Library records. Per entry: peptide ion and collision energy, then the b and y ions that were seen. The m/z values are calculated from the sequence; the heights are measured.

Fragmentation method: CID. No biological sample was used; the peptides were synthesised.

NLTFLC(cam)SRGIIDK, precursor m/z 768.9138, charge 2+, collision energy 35
228.1343 9 b2
262.1397 26 y2
329.1819 19 b3
351.2189 7 y6²⁺
375.2238 23 y3
474.7502 5 y8²⁺
476.2504 7 b4
488.3079 5 y4
496.7527 7 b8²⁺
525.2635 7 b9²⁺
531.2922 7 y9²⁺
545.3293 14 y5
581.8055 14 b10²⁺
589.3344 16 b5
604.8264 28 y10²⁺
638.3475 16 b11²⁺
655.3503 100 y11²⁺
695.8610 16 b12²⁺
701.4304 14 y6
711.8923 53 y12²⁺
749.3651 5 b6
788.4625 19 y7
836.3971 5 b7
948.4931 53 y8
992.4982 21 b8
1049.5197 16 b9
1061.5771 37 y9
1162.6038 56 b10
1208.6456 49 y10
1275.6877 63 b11
1309.6932 37 y11
1390.7147 56 b12

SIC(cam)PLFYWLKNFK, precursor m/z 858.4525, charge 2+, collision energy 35
294.1812 4 y2
361.1540 7 b3
408.2242 12 y3
458.2068 2 b4
499.7766 5 y7²⁺
536.3191 10 y4
571.2908 5 b5
629.8528 12 y9²⁺
649.4032 9 y5
678.3792 31 y10²⁺
711.8655 4 b11²⁺
718.3593 3 b6
758.3945 100 y11²⁺
785.3998 6 b12²⁺
835.4825 35 y6
881.4226 3 b7
998.5458 31 y7
1067.5020 6 b8
1145.6143 25 y8
1180.5859 4 b9
1258.6982 5 y9
1308.6809 1 b10
1355.7511 58 y10
1422.7239 2 b11
1515.7817 9 y11
1569.7922 3 b12

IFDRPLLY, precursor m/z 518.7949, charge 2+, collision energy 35
182.0812 41 y1
261.1598 14 b2
295.1652 13 y2
371.7159 2 b6²⁺
376.1867 4 b3
428.2580 60 b7²⁺
462.2529 2 y7²⁺
505.3021 10 y4
532.2878 12 b4
629.3406 1 b5
661.4032 6 y5
742.4246 27 b6
776.4301 58 y6
855.5087 100 b7
923.4985 10 y7

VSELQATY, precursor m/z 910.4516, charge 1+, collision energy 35
283.1288 5 y2
316.1503 5 b3
354.1660 2 y3
429.2344 14 b4
482.2245 25 y4
557.2930 47 b5
595.3086 14 y5
628.3301 93 b6
724.3512 5 y6
729.3777 100 b7

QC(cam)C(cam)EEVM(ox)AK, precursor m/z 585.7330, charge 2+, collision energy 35
218.1499 24 y2
289.0965 12 b2
365.1853 100 y3
441.6884 29 y7²⁺
449.1272 8 b3
464.2537 68 y4
521.7037 16 y8²⁺
578.1697 17 b4
593.2963 43 y5
707.2123 5 b5
722.3389 37 y6
806.2808 4 b6
882.3696 46 y7
953.3162 5 b7
1024.3533 5 b8
1042.4003 4 y8

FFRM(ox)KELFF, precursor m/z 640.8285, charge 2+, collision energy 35
295.1441 2 b2
313.1547 16 y2
363.6914 2 b5²⁺
428.2127 5 b6²⁺
451.2452 5 b3
484.7548 18 b7²⁺
493.7600 13 y7²⁺
558.2889 100 b8²⁺
567.2943 15 y8²⁺
598.2806 3 b4
726.3755 8 b5
855.4182 11 b6
968.5023 20 b7

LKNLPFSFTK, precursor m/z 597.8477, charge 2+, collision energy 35
242.1863 2 b2
248.1605 3 y2
356.2292 30 b3
357.2209 4 b6²⁺
395.2289 3 y3
469.3133 42 b4
482.2609 6 y4
541.3057 21 y9²⁺
566.3661 2 b5
629.3293 2 y5
713.4344 3 b6
726.3821 84 y6
800.4665 2 b7
839.4662 100 y7
947.5349 5 b8
1048.5826 5 b9
1081.6040 1 y9

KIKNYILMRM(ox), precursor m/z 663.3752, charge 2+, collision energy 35
242.1863 11 b2
322.1544 7 y2
370.2813 17 b3
453.1948 21 y3
478.7383 1 y7²⁺
484.3242 4 b4
502.8017 14 b8²⁺
542.7857 100 y8²⁺
566.2789 44 y4
580.8522 60 b9²⁺
599.3278 73 y9²⁺
647.3875 30 b5
679.3630 37 y5
760.4716 20 b6
842.4263 53 y6
873.5557 24 b7
956.4692 91 y7
1004.5961 14 b8
1084.5642 40 y8
1160.6973 7 b9
1197.6482 14 y9